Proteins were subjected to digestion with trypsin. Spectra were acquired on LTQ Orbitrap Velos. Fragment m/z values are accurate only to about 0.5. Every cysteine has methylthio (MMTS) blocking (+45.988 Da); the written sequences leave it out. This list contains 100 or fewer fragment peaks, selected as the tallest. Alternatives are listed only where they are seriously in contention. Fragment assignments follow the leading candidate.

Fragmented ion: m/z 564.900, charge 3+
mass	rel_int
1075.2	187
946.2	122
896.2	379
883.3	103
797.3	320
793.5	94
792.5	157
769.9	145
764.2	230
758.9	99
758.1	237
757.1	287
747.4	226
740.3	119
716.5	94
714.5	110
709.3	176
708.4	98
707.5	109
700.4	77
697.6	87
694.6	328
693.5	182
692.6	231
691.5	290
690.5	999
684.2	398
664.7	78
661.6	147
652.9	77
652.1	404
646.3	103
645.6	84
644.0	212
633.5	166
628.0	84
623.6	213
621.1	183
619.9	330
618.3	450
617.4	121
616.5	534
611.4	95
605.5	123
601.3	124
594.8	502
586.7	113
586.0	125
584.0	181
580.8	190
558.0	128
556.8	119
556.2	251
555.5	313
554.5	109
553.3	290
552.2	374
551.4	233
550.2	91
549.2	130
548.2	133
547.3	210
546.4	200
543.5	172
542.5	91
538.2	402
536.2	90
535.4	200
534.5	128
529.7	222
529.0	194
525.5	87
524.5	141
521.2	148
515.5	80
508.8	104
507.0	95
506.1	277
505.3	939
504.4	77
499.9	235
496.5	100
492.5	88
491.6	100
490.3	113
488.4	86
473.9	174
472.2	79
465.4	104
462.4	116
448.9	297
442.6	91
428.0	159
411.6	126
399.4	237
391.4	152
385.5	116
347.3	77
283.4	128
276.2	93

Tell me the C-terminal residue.
Arginine, written R.

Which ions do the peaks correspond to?
y2 276.2; y4 505.3; y5 618.3; y6 747.4; y7 896.2; y7²⁺ 448.9; y9²⁺ 586.7; b4 521.2; b5 684.2; b6 797.3; b6²⁺ 399.4; b7²⁺ 473.9; b8²⁺ 538.2; b9²⁺ 594.8; b10²⁺ 652.1; b11²⁺ 709.3; b11-H2O²⁺ 700.4; y4+i 506.1

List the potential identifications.
1) DKCQYLCELNDTR, 0.99

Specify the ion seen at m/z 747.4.
For m/z 747.4, the assignment is y6: the last 6 residues (ELNDTR), charge 1+.

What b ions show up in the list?
b4, b5, b6, b7, b8, b9, b10 and b11.

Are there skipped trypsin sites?
1, on the C-terminal side of K2.